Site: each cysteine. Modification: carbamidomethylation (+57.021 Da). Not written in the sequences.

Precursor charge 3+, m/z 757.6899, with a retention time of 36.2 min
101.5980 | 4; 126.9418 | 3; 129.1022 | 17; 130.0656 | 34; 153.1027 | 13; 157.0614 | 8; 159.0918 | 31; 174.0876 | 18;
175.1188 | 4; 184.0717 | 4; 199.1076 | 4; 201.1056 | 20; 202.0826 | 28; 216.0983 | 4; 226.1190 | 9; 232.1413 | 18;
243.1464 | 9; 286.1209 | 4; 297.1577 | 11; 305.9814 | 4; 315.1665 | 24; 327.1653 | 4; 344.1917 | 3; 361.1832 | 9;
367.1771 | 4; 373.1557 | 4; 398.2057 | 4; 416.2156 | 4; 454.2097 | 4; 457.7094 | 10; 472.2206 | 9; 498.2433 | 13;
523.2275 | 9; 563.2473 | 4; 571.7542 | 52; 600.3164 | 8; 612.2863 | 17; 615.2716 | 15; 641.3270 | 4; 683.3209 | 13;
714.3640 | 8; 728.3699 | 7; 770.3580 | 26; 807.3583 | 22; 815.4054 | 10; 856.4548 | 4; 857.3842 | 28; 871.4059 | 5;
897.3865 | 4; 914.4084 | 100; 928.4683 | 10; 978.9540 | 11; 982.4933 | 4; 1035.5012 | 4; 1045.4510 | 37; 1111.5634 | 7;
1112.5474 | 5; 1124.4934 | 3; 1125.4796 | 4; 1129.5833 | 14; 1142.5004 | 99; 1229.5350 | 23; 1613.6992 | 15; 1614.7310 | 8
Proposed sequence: NSLTNKPTWSPMGSSANHEGR, probability 0.99
Theoretical neutral mass: 2270.0498 Da | Mass error: -0.9 ppm | Matched intensity: 79% | Backbone bonds with an ion: 18 of 20 | Protein's organism: Clostridioides difficile | Precursor neutral mass: 2270.048 Da | Stretches of unproven order: N1-S2, P7-T8
Identified fragments: y1 (175.1188), y2 (232.1413), y3 (361.1832), y4 (498.2433), y5 (612.2863), y6 (683.3209), y7 (770.3580), y8 (857.3842), y9 (914.4084), y9^2+ (457.7094), y10 (1045.4510), y10^2+ (523.2275), y11 (1142.5004), y11^2+ (571.7542), y12 (1229.5350), y12^2+ (615.2716), y15 (1613.6992), y15^2+ (807.3583), y16^2+ (871.4059), y18^2+ (978.9540), y19^2+ (1035.5012), b2 (202.0826), b3 (315.1665), b4 (416.2156), b8 (856.4548), y9-NH3 (897.3865), y11-H2O (1124.4934), y11-NH3 (1125.4796), y11-NH3^2+ (563.2473), b2-H2O (184.0717), b3-H2O (297.1577), b4-H2O (398.2057), b6-NH3 (641.3270), b10-H2O (1111.5634), b10-NH3 (1112.5474), a2 (174.0876), internal PT (199.1076), internal TN (216.0983), internal NK (243.1464), internal PMG (286.1209), internal TNK (344.1917), internal SPMG (373.1557), internal PTWS (472.2206), immonium W (159.0918)

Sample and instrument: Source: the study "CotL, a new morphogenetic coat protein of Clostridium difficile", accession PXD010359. Organism: Clostridioides difficile 630. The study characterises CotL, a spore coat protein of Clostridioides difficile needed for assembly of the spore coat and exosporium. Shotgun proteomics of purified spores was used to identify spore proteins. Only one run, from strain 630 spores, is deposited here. Experimental condition: strain: 630; material: spores; extract: total spore proteins, urea 8 M. The digesting enzyme was trypsin. Run on Q Exactive HF, fragmented with HCD.